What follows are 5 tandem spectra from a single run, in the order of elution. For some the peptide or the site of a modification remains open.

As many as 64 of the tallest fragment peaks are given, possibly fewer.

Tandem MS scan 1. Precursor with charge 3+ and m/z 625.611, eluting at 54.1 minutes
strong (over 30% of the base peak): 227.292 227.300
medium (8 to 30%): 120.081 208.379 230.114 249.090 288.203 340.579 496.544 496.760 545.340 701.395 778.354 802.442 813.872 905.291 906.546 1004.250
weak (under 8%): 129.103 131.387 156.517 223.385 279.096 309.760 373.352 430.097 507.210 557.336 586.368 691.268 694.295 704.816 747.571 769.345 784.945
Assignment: M[Oxidation]TAFDADDPATDNALLR plus a sodium ion in place of a proton (+21.982 Da), site not determined - fairly confident
Protein match: Cadherin-13 (CDH13, P55290); Residues: 267-283
Matched peaks:
  802.442 y7+
  813.872 y15++
  120.081 immonium F
  249.090 b2+
  701.395 y6+
  778.354 y14++
  905.291 b8+
  288.203 y2+
  704.816 y13++
  769.345 y14-H2O++
  586.368 y5+

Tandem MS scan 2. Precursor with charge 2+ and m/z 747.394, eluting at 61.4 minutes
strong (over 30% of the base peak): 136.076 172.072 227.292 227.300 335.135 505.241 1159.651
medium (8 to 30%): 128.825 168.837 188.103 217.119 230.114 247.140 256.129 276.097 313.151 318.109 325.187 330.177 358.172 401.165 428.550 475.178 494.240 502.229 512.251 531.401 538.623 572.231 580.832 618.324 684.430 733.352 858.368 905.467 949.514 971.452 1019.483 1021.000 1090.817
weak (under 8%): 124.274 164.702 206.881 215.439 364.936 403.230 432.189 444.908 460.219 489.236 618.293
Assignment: NGYPIPQVIW[Oxidation]YK - doubtful
Matched peaks:
  136.076 immonium Y
  1159.651 y9+
  335.135 b3+
  172.072 b2+
  949.514 y7+
  318.109 b3-NH3+
  325.187 int PQV
  494.240 y3-H2O+
  512.251 y3+
  432.189 b4+

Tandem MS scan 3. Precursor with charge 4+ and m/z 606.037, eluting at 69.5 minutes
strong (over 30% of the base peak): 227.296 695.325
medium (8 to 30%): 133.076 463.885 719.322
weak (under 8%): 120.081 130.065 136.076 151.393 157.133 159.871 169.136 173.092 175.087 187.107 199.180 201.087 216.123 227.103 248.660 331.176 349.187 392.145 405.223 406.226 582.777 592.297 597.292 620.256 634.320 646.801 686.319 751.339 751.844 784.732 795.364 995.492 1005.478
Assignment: IDFEDVIAEPEGTHSFDGIW[Oxidation]K - tentative
Matched peaks:
  695.325 y12++
  463.885 y12+++
  719.322 b6+
  331.176 y2-H2O+
  795.364 y14++
  1005.478 y8+
  686.319 y12-H2O++
  751.844 y13-NH3++ isotope
  392.145 int DFE
  620.256 b5+
  120.081 immonium F
  349.187 y2+
  646.801 y11++
  751.339 y13-NH3++
  634.320 y5+

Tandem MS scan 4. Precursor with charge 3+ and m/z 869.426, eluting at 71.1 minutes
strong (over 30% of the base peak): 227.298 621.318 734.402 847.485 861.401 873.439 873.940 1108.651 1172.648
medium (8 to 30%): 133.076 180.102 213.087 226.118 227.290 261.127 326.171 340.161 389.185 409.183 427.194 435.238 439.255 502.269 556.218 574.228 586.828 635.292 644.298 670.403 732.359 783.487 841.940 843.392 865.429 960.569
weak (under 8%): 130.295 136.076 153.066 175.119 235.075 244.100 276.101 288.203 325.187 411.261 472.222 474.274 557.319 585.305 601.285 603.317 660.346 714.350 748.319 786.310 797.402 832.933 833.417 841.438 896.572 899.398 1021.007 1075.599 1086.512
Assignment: LM[Oxidation]QLTEEPQNSMPDIIIWM[Dioxidation]IR - tentative or LM[Oxidation]QLTEEPQNSM[Dioxidation]PDIIIWMIR - tentative or LM[Oxidation]QLTEEPQNSMPDIIIW[Dioxidation]MIR - doubtful
Positional isomers that this scan does not fully resolve.
Protein match: Myoferlin (MYOF, Q9NZM1); Residues: 761-781
Matched peaks under the best match:
  873.940 y14++ isotope
  861.401 b7+
  873.439 y14++
  389.185 b3+
  261.127 b2+
  502.269 b4+
  326.171 int PDI
  340.161 int PQN
  226.118 y3++
  843.392 b7-H2O+
  732.359 b6+
  427.194 int PQNS
  439.255 int PDII
  585.305 b5-H2O+
  175.119 y1+
  714.350 b6-H2O+
  603.317 b5+
  474.274 a4+
  325.187 b3-CH4SO+
  660.346 y10++
  1086.512 b9+
  797.402 b7-CH4SO+
  288.203 y2+

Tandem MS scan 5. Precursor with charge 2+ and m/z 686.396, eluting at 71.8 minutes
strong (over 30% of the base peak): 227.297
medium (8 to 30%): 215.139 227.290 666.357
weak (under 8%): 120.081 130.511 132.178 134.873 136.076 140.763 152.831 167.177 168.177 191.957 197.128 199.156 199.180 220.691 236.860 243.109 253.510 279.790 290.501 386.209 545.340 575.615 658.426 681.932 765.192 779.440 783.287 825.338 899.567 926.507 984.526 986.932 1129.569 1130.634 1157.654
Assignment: LTEEQLLGSLLR - fairly confident
Mods: none; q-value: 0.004; Protein match: Left-right determination factor 2 (LEFTY2, O00292); Residues: 22-33; Peptide ends: one end was not made by the enzyme
Matched peaks:
  215.139 b2+
  899.567 y8+
  545.340 y5+
  197.128 b2-H2O+
  658.426 y6+
  1157.654 y10+

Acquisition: Sample from Homo sapiens. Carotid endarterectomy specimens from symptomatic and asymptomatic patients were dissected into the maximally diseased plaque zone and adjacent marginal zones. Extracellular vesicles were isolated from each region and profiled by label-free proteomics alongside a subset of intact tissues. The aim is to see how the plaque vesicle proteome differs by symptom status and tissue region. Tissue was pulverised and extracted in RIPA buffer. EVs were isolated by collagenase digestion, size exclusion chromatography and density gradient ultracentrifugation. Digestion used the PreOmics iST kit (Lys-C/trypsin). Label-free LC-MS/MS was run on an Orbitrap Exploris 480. Digestion: trypsin. Instrument used: Orbitrap Exploris 480. Fragmentation used: HCD.